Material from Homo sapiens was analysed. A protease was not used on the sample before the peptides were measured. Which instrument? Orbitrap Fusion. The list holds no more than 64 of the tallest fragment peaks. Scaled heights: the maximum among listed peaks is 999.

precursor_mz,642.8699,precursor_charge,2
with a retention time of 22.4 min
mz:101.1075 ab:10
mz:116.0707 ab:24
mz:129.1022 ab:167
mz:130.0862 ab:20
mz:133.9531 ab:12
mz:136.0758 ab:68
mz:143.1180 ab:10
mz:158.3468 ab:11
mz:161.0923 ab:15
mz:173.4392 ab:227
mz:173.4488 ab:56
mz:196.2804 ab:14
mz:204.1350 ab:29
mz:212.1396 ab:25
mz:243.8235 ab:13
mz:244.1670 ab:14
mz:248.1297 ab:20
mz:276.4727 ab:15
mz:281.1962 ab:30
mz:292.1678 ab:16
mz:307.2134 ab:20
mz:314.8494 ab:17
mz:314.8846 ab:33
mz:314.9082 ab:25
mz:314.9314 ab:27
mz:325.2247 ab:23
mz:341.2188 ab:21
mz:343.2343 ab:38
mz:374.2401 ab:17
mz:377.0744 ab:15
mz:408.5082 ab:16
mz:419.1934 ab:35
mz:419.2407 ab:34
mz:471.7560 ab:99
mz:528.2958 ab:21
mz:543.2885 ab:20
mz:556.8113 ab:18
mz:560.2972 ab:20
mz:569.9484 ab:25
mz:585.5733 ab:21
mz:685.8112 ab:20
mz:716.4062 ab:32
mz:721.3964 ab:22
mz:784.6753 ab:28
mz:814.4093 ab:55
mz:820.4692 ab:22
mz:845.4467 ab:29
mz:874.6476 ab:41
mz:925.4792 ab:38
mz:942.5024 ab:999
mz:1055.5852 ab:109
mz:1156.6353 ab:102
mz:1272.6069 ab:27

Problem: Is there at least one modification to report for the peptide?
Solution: No, nothing to report.

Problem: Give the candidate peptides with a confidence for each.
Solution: KTIPEEQVRGK, confident, 99%

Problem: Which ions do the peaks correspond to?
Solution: [(101.1075, "a1"), (129.1022, "y1-18"), (130.0862, "y1-17"), (204.1350, "y2"), (212.1396, "b2-18"), (325.2247, "b3-18"), (343.2343, "b3"), (471.7560, "y8^2"), (528.2958, "y9^2"), (716.4062, "y6"), (845.4467, "y7"), (925.4792, "y8-17"), (942.5024, "y8"), (1055.5852, "y9"), (1156.6353, "y10")]